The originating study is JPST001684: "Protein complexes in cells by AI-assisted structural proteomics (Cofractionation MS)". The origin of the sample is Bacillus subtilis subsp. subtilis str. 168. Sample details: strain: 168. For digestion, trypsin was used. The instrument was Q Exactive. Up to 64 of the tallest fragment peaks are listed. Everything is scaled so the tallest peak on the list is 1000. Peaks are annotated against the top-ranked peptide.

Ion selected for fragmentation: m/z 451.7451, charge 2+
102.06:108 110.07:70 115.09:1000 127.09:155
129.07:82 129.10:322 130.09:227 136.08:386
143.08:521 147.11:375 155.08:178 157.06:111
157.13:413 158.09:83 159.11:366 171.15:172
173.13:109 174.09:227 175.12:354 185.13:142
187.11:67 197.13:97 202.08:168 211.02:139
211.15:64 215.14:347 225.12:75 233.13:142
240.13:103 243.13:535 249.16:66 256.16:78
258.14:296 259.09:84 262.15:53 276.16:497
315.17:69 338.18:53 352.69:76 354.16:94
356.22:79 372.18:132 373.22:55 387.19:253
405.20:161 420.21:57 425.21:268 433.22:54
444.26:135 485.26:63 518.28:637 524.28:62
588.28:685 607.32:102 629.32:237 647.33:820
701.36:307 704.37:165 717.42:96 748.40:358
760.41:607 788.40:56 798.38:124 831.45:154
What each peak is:
  147.11 y1 +K
  276.16 y2 +E
  405.20 y3 +E
  518.28 y4 +L
  647.33 y5 +E
  760.41 y6 +I
  831.45 y7 +A
  143.08 b2 +AA
  256.16 b3 +I
  129.10 y1-18
  130.09 y1-17
  258.14 y2-18
  387.19 y3-18
  629.32 y5-18
  115.09 a2
  157.13 int AI-28
  185.13 int AI
  215.14 int IE-28
  225.12 int IE-18
  243.13 int IE
  259.09 int EE
  354.16 int ELE-18
  356.22 int IEL
  372.18 int ELE
  485.26 int IELE
  102.06 immonium E
Candidate sequences:
1. AAIELEEK 0.99
Precursor error: -0.0 ppm
Intensity explained: 58%
Backbone bonds with an ion: 7 of 7
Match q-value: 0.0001
Source protein: SPbeta prophage-derived stress response protein SCP1 (yorD, P68575)
Location: 66-73
Observed mass: 901.476 Da
Residues the ladder does not order: none